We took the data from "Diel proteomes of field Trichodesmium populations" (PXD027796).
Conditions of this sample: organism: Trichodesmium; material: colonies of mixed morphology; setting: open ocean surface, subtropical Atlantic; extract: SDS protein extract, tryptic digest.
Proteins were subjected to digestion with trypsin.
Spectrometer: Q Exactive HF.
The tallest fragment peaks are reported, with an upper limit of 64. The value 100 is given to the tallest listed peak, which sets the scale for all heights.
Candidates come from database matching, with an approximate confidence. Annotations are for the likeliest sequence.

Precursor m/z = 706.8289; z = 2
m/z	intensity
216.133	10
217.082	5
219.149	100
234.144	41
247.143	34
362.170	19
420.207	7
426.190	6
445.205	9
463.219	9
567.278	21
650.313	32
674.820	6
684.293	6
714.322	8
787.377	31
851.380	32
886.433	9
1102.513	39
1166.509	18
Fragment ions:
y2-H2O	216.13
int. DT	217.08
a2	219.15
y2	234.14
b2	247.14
b3	362.17
y4	420.21
y7^2+	426.19
b4-H2O	445.21
b4	463.22
y5	567.28
y6-CH4SO	650.31
y6	714.32
y7-CH4SO	787.38
y7	851.38
y10-CH4SO	1102.51
y10	1166.51
Peptide matches: {"FVDTVHM(+15.99)FGESK": "confident, 99%"}
Modifications: oxidation on M7; Error: -0.7 ppm; Bond coverage: 8 of 11; Stretches of unproven order: F1-V2, G9-E10, S11-K12